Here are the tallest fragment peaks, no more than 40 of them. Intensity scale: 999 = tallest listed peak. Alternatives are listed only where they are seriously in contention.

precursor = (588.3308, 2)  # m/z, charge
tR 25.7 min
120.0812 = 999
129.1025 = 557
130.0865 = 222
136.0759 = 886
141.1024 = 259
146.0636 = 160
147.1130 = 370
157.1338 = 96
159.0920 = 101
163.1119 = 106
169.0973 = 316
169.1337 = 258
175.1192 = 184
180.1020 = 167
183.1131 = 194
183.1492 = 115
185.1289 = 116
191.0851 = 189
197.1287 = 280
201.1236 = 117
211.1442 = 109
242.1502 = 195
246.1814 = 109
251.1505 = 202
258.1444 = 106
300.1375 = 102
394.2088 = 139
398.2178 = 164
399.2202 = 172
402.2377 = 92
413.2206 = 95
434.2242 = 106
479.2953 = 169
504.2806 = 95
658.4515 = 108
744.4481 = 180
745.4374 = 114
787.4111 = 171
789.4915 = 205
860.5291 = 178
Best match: MSPAMLSVLVK
Probability correct: 99%
Chemical formula: C52H94N12O14S2 | Mass error: +1.4 ppm | Explained intensity: 25% | Bonds covered: 6 of 10 | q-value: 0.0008
Ion assignments: {"y1-H2O": 129.1025, "y1-NH3": 130.0865, "y1": 147.1130, "a2": 191.0851, "y2": 246.1814, "y9^2": 479.2953, "y6": 658.4515, "y7": 789.4915, "y8": 860.5291}

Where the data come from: The sample analysed here came from Homo sapiens. The study sought proteins binding plasminogen activator inhibitor-1 (PAI-1, SERPINE1) in human pancreatic ductal adenocarcinoma cells. Flag-tagged PAI-1 was immunoprecipitated from Panc-1 cells, separated by gel with silver staining, and analysed by LC-MS/MS; EGFR emerged as a candidate binding partner. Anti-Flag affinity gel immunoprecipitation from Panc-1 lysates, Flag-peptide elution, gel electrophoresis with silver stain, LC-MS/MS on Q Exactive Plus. Recorded for this sample: strain: Panc-1; material: pancreatic ductal adenocarcinoma cells; treatment: pull-down with bait Flag-PAI-1; extract: anti-Flag immunoprecipitate. The peptides come from proteins digested with trypsin. The mass spectrometer used was Q Exactive Plus, with HCD as the fragmentation method.